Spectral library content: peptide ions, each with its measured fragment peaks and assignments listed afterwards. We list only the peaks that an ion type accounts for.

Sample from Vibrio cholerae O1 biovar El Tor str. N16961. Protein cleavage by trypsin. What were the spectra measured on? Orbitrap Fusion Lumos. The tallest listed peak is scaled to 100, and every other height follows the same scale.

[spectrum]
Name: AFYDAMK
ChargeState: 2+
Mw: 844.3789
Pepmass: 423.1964
     peak_mz    intensity   Annotation
    774.3526            7           y6
    627.2780           27           y5
    464.2191            8           y4
    350.1349           23 internal YDA
    349.1905           13           y3
    278.1544           10           y2
    191.1181           43           a2
    147.1130           36           y1
    136.0760          100        Imm-Y
    130.0864           21       y1-NH3
    129.1026           59       y1-H2O
    120.0811           75        Imm-F
    104.0527            7        Imm-M
Confidence: firm

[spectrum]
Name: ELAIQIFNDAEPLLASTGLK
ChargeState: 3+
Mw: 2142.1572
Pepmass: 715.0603
     peak_mz    intensity   Annotation
   1028.5991           30          y10
   1010.5871           12      y10-H2O
    802.5132           44           y8
    689.4219          100           y7
    671.4044           17       y7-H2O
    668.4006           29           b6
    650.3890           19       b6-H2O
    576.3365           75           y6
    555.3151           39           b5
    537.3033           19       b5-H2O
    505.2988           36           y5
    450.2830           83        y9^2+
    427.2585           22           b4
    418.2668           15           y4
    409.2453           20       b4-H2O
    377.1465           21 internal FND
    317.2194           12           y3
    314.1708           38           b3
    313.1886           18 internal AIQ
    296.1616           13       b3-H2O
    243.1329           26           b2
    225.1241           13       b2-H2O
    215.1393           38           a2
    201.1230           20    y4-NH3^2+
    147.1132           17           y1
    129.1025           21       y1-H2O
    120.0811           69        Imm-F
    102.0553           28           a1
    101.0711           12        Imm-Q
Confidence: firm